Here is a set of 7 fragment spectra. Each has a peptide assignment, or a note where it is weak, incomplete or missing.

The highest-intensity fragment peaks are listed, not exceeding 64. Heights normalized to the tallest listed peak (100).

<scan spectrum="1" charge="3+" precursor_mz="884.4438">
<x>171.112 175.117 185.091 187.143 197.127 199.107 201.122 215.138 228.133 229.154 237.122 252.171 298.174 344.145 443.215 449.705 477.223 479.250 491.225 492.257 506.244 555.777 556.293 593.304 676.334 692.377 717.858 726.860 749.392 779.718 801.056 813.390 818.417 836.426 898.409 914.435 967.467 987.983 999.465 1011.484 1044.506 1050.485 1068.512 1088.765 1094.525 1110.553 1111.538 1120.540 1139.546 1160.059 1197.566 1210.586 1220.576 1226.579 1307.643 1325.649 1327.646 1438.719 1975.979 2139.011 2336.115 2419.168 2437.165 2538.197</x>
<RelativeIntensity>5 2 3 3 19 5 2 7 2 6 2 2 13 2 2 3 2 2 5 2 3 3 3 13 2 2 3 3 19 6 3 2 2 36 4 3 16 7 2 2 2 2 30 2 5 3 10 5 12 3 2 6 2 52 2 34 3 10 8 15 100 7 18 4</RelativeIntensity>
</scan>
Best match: LTTPTYGDLNHLVSATMSGVTTCLR [0.99]
Labelled peaks: 175.117 y1, 492.257 y4, 593.304 y5, 692.377 y6, 749.392 y7, 836.426 y8, 967.467 y9, 1068.512 y10, 1139.546 y11, 1226.579 y12, 1325.649 y13, 1438.719 y14, 987.983 y19 2+, 2336.115 y22, 2437.165 y23, 2538.197 y24, 215.138 b2, 818.417 y8-H2O, 1307.643 y13-H2O, 1160.059 y22-NH3 2+, 2419.168 y23-H2O, 1210.586 y23-NH3 2+, 197.127 b2-H2O, 298.174 b3-H2O, 187.143 a2, 171.112 int TP-CO, 199.107 int TP, 201.122 int VT, 228.133 int LN

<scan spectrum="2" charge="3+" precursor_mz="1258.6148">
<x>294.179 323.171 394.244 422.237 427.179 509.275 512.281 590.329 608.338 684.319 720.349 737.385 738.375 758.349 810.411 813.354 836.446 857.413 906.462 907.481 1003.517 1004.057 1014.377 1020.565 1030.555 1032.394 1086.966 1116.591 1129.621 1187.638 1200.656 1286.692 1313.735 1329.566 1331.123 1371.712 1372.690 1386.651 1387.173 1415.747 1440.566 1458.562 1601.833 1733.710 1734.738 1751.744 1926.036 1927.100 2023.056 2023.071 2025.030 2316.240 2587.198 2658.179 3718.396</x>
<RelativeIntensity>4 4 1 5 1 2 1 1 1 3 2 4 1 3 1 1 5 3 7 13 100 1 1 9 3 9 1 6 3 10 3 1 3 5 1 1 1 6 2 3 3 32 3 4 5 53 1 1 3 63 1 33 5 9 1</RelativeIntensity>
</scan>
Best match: EEEEEEKEPEAEPPVPPQVSVEVALPPPAEHEVK [0.90]
Labelled peaks: 512.281 y4, 906.462 y8, 1003.517 y9, 1116.591 y10, 1187.638 y11, 1286.692 y12, 1415.747 y13, 1601.833 y15, 1926.036 y18, 2023.071 y19, 2316.240 y22, 1371.712 y26 2+, 1032.394 b8, 1458.562 b12, 1751.744 b15, 1086.966 b19 2+, 2587.198 b23, 2658.179 b24, 1014.377 b8-H2O, 1440.566 b12-H2O, 1733.710 b15-H2O, 1734.738 b15-NH3, 294.179 int PPV, 323.171 int PPQ, 422.237 int VPPQ, 427.179 int EPEA, 608.338 int PPQVSV

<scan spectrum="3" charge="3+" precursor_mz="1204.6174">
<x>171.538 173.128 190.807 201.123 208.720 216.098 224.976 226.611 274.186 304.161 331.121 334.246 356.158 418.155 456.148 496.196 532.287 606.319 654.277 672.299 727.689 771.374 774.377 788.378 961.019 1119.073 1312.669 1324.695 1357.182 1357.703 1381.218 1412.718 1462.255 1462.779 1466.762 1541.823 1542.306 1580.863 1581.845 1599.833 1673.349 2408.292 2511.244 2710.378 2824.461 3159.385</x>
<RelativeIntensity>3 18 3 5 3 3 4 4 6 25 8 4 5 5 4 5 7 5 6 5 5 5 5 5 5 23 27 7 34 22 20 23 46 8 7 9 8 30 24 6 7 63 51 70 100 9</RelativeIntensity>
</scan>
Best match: SITNDSAVLSLFQSINGM(ox)HPQLLELLNQLDER [0.90]
Labelled peaks: 304.161 y2, 774.377 y6, 1580.863 y13, 2511.244 y21, 1312.669 y22 2+, 2824.461 y24, 1412.718 y24 2+, 1462.255 y25 2+, 201.123 b2, 788.378 b8, 1466.762 y12-NH3, 173.128 a2, 216.098 int TN, 418.155 int TNDS

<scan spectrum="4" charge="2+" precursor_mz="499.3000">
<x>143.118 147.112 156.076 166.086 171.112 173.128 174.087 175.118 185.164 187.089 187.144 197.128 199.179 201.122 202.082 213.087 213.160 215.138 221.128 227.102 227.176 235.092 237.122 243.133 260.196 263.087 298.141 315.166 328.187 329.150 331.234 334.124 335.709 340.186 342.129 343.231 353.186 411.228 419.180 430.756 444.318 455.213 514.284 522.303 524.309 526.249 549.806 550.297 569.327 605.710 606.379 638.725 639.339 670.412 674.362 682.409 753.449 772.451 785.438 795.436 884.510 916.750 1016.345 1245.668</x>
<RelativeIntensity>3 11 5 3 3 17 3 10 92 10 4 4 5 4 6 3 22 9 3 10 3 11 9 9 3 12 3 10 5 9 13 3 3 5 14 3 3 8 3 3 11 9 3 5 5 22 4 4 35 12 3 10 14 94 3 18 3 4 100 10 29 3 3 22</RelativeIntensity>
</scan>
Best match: IVDPEIALK [0.99]
Labelled peaks: 147.112 y1, 260.196 y2, 331.234 y3, 444.318 y4, 670.412 y6, 335.709 y6 2+, 785.438 y7, 884.510 y8, 213.160 b2, 328.187 b3, 185.164 a2, 213.087 int DP, 215.138 int EI-CO, 227.102 int PE, 243.133 int EI, 340.186 int PEI, 342.129 int DPE, 455.213 int DPEI, 524.309 int PEIAL

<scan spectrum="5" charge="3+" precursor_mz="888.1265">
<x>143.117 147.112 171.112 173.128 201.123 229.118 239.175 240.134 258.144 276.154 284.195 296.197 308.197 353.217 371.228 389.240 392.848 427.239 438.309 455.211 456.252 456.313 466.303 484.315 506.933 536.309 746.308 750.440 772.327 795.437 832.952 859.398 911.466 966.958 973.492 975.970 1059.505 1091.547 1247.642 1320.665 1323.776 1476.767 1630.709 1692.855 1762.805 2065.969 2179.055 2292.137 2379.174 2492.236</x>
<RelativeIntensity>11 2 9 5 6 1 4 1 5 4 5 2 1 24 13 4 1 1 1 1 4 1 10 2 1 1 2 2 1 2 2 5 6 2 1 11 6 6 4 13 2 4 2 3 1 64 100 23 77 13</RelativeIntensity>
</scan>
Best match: GIISILDEECLRPGEATDLTFLEK [0.99]
Labelled peaks: 147.112 y1, 276.154 y2, 389.240 y3, 536.309 y4, 750.440 y6, 1320.665 y12, 1476.767 y13, 795.437 y14 2+, 1692.855 y15, 911.466 y16 2+, 975.970 y17 2+, 2065.969 y18, 2179.055 y19, 2292.137 y20, 2379.174 y21, 2492.236 y22, 171.112 b2, 284.195 b3, 371.228 b4, 484.315 b5, 258.144 y2-H2O, 966.958 y17-H2O 2+, 353.217 b4-H2O, 466.303 b5-H2O, 143.117 a2, 456.313 a5, 173.128 int IS-CO, 201.123 int IS, 229.118 int LD

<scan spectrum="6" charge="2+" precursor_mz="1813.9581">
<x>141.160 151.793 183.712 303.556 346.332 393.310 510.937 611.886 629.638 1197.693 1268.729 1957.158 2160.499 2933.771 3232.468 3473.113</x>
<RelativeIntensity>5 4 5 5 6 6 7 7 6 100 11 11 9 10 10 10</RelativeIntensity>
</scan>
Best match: GSSGASVAAAAAAAVAVVESMVTATEVAPPPPPVEVPIR [0.60] or anything else [0.40]
Labelled peaks: 1197.693 y11, 1268.729 y12

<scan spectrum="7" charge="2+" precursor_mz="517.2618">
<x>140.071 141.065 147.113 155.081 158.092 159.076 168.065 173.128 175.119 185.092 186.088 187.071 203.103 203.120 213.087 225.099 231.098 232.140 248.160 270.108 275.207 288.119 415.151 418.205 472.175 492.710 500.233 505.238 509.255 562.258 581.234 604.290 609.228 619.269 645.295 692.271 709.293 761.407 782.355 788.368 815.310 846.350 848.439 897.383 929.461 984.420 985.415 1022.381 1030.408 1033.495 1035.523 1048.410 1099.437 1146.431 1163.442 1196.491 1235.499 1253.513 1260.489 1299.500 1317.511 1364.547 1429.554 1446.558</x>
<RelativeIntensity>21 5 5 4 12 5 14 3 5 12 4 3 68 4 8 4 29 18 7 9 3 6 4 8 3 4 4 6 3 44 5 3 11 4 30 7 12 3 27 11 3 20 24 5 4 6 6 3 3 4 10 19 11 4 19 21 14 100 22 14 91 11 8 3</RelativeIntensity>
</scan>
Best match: NASEDEIKK [0.90]
Labelled peaks: 147.113 y1, 275.207 y2, 761.407 y6, 848.439 y7, 186.088 b2, 158.092 a2

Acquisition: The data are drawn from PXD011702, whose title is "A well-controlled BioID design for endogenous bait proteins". The biological material was derived from Homo sapiens. Digestion protease: trypsin. The instrument used was Q Exactive. Fragment m/z values are singly charged equivalents where a charge could be assigned, and as recorded otherwise.